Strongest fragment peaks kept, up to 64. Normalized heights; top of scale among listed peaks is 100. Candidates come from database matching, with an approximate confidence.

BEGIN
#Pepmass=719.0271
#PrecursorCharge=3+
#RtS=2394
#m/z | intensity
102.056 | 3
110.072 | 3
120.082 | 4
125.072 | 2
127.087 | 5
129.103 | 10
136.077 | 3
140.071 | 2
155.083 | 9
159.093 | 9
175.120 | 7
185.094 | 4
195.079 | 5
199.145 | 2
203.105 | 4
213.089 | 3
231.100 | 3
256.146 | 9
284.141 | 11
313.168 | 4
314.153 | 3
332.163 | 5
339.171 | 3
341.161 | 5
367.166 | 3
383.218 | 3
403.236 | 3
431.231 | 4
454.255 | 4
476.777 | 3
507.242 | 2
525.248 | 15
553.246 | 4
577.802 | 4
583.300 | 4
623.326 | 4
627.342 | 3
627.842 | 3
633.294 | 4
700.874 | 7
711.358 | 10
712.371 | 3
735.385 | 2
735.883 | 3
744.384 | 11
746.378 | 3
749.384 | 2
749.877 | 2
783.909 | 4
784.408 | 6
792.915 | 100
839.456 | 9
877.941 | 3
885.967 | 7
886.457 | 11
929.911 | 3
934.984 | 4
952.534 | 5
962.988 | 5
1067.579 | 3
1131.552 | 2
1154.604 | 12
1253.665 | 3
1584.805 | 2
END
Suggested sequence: ETGPWPSFVSDIKQEAAHR
Assignment confidence: 99%
PTMs: none | Precursor mass error: +4.7 ppm | Backbone bonds with an ion: 16 of 18 | From protein: Dissimilatory-type sulfite reductase subunit alpha (dsrA, A0A4P6I528) | Neutral mass: 2154.059 Da | Specificity: one end was not made by the enzyme | Order not shown by the fragments: E1-T2, A17-H18
Peaks accounted for: 792.915 y14^2, 1154.604 y10, 744.384 y13^2, 284.141 int PW, 711.358 y6, 159.093 immonium W, 839.456 y7, 256.146 int PW-CO, 155.083 int GP, 700.874 y12^2, 175.120 y1, 885.967 y15^2, 784.408 y14-NH3^2, 332.163 int PSF, 962.988 y17^2, 127.087 int GP-CO, 341.161 int GPW, 952.534 y8, 633.294 int PSFVSD, 783.909 y14-H2O^2, 120.082 immonium F, 623.326 y16^3, 454.255 y4, 583.300 y5, 203.105 a2, 553.246 b5-H2O, 431.231 int PSFV, 185.094 int PS, 577.802 y10^2, 476.777 y8^2, 231.100 b2, 1067.579 y9, 367.166 b4-H2O, 735.883 y13-NH3^2, 1253.665 y11, 627.842 y11^2+i, 213.089 b2-H2O, 110.072 immonium H, 102.056 a1, 627.342 y11^2, 314.153 int PSF-H2O, 383.218 y3, 877.941 b16-H2O^2, 735.385 y13-H2O^2, 1584.805 y14

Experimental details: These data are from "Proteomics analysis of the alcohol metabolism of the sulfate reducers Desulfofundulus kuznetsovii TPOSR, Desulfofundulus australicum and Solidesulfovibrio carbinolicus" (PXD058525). Recorded for this sample: material: cells; genotype: wild type; treatment: electron donor: methanol; dose: 20 mM; medium: sulfate basal medium with cobalt and vitamin B12; time: mid-exponential phase. The digestion used trypsin. Fragmentation: HCD; instrument: Orbitrap Exploris 480.